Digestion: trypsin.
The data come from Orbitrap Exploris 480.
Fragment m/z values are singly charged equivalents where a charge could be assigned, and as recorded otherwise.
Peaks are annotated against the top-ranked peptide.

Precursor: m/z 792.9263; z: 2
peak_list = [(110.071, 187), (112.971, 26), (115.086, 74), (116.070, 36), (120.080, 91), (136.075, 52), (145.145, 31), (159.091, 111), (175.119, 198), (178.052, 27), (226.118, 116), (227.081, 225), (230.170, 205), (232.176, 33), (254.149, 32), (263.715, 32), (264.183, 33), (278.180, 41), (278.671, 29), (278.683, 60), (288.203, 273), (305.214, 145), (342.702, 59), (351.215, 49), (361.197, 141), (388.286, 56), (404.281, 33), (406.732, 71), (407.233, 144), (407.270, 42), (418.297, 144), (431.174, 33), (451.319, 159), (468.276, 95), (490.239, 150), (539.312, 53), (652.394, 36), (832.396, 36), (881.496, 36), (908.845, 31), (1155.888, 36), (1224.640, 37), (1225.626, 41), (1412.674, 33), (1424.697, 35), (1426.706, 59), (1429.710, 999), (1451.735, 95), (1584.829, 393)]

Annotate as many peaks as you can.
  175.119 y1 +R
  361.197 y2 +W
  490.239 y3 +E
  832.396 y7
  468.276 b1 +[TMTpro]-Y
  539.312 b2 +A
  652.394 b3 +L
  881.496 b6 +TGA
  1224.640 b9 +VDE
  1584.829 precursor
  136.075 imm Y
  159.091 imm W
  305.214 intact tag

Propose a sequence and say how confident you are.
[TMTpro]-YALTGAVDEWR, 0.90

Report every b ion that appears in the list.
b1, b2, b3, b6 and b9.